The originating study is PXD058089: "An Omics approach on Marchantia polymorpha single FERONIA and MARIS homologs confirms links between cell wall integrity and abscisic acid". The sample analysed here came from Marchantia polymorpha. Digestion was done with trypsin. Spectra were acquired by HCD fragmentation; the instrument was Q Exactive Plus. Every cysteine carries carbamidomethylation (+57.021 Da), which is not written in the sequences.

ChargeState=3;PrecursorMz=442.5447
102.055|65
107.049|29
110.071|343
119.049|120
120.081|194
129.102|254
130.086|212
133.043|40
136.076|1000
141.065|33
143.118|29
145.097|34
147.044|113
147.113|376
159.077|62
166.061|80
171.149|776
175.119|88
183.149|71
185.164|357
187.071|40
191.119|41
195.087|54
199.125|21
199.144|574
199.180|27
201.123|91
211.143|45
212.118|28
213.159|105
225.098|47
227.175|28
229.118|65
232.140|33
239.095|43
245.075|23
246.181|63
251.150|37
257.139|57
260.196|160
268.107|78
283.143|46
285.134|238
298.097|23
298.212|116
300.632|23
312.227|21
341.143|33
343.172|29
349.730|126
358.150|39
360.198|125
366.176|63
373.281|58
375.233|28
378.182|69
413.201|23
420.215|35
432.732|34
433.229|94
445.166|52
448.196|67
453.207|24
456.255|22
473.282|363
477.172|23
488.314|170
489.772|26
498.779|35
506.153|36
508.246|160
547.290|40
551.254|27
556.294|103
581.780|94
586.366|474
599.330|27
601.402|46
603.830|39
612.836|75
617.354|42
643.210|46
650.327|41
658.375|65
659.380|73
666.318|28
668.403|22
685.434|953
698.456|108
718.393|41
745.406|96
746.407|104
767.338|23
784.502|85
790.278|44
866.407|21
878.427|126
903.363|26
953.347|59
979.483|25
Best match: YFHCTEDILK - 0.99
Modifications: only the fixed ones
Elemental formula: C60H88N14O18S
Calculated monoisotopic mass: 1324.6122 Da
Precursor error: +0.1 ppm
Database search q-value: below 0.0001
Precursor neutral mass: 1324.612 Da
Peak annotations: 147.11 -> y1, 260.20 -> y2, 373.28 -> y3, 488.31 -> y4, 617.35 -> y5, 718.39 -> y6, 878.43 -> y7, 508.25 -> y8++, 581.78 -> y9++, 448.20 -> b3, 953.35 -> b7, 477.17 -> b7++, 129.10 -> y1-H2O, 130.09 -> y1-NH3, 599.33 -> y5-H2O, 283.14 -> a2, 445.17 -> int. FHC, 506.15 -> int. CTED, 102.06 -> immonium E, 110.07 -> immonium H, 120.08 -> immonium F, 133.04 -> immonium C(cam), 136.08 -> immonium Y